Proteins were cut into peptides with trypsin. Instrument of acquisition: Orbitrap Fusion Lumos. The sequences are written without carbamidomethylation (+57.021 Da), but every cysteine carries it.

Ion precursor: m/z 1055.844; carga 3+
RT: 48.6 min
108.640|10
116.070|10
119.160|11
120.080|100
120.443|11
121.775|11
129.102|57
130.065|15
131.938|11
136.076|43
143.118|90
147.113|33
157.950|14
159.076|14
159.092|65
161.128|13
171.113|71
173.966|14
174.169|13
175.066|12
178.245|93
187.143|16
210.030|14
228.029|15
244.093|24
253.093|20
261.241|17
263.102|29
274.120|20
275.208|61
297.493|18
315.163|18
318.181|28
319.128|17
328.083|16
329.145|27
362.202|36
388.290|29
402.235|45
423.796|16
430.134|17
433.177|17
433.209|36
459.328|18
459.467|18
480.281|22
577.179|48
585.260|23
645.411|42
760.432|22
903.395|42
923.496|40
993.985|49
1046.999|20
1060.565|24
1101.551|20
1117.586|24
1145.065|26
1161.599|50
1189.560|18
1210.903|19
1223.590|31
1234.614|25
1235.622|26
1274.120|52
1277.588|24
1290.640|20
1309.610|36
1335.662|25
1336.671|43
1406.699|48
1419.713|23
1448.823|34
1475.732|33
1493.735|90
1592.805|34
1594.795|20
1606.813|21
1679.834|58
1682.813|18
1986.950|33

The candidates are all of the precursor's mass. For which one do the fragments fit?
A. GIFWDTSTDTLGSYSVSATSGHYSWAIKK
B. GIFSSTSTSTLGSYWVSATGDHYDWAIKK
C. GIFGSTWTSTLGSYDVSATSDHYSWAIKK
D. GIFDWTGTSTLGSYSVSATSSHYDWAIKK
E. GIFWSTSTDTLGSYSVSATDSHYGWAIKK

Pick D, GIFDWTGTSTLGSYSVSATSSHYDWAIKK. b and y ions matched: 9 for A, 10 for B, 12 for C, 21 for D and 7 for E.

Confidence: confident
Fragment ions:
F immonium 120.08
y1-H2O 129.10
Y immonium 136.08
a2 143.12
y1 147.11
internal TG 159.08
W immonium 159.09
b2 171.11
internal FD 263.10
y2 275.21
b3 318.18
y3 388.29
b4 433.21
y4 459.33
y5 645.41
y6 760.43
y7 923.50
y18^2+ 993.99
y8 1060.57
y23^2+ 1223.59
y10 1234.61
y10 M+1 1235.62
y24^2+ 1274.12
y11 1335.66
y12 1406.70
y13-H2O 1475.73
y13 1493.74
y14 1592.81
y15 1679.83
y18 1986.95